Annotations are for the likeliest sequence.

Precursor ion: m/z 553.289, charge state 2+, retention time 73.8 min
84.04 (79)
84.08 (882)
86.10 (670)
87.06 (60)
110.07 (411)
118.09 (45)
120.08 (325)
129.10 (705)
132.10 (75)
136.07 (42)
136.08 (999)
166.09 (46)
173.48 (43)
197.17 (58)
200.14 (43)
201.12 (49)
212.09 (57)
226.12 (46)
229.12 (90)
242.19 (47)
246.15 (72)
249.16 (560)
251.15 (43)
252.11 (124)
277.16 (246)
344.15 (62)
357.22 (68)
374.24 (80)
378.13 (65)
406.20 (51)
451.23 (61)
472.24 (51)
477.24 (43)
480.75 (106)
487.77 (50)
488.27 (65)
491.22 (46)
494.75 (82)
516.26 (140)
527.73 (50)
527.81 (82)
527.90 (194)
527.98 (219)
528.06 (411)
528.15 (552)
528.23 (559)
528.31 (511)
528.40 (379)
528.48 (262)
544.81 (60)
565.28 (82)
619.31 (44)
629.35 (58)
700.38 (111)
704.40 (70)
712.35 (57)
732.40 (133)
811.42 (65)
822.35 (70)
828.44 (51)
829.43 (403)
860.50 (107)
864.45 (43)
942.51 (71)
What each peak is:
118.09,y1+ +V
516.26,y4+ +HNF
629.35,y5+ +I
700.38,y6+ +A
829.43,y7+ +E
942.51,y8+ +L
277.16,b2+ +YL
406.20,b3+ +E
477.24,b4+ +A
494.75,b8++
811.42,y7-H2O+
249.16,a2+
451.23,internal-EAIH
84.04,E-H2O immonium
86.10,L/I immonium
87.06,N immonium
110.07,H immonium
120.08,F immonium
136.08,Y immonium
Proposed sequence: YLEAIHNFV, probability 99%
Calculated monoisotopic mass: 1104.5604 Da; Matched intensity: 39%; Bond coverage: 6 of 8; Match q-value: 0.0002; Source protein: AP-2 complex subunit sigma (AP2S1, P53680); Protein positions: 80-88; Species: Homo sapiens; Measured neutral mass: 1104.563 Da
Probable second peptide in the scan: KLDDFIKNL (2+), giving y1+ 132.10, b2+ 242.19, y2+ 246.15, b3+ 357.22, y3+ 374.24, b4+ 472.24, b5+ 619.31, b6+ 732.40, b7+ 860.50, y7+ 864.45

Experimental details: The sample was taken from Homo sapiens. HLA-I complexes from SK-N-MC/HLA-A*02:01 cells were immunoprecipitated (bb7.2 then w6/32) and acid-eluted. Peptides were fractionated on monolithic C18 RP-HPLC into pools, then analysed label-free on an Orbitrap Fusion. The sample: run type: fraction series; strain: SK-N-MC expressing HLA-A*02:01; material: cells; health: Ewing sarcoma; treatment: interferon gamma; dose: 100 IU/mL; time: 24 h; extract: HLA class I peptides (bb7.2 immunoprecipitation); fraction: 5. Sample preparation did not include digestion with a protease. Recorded with HCD fragmentation (instrument: Orbitrap Fusion).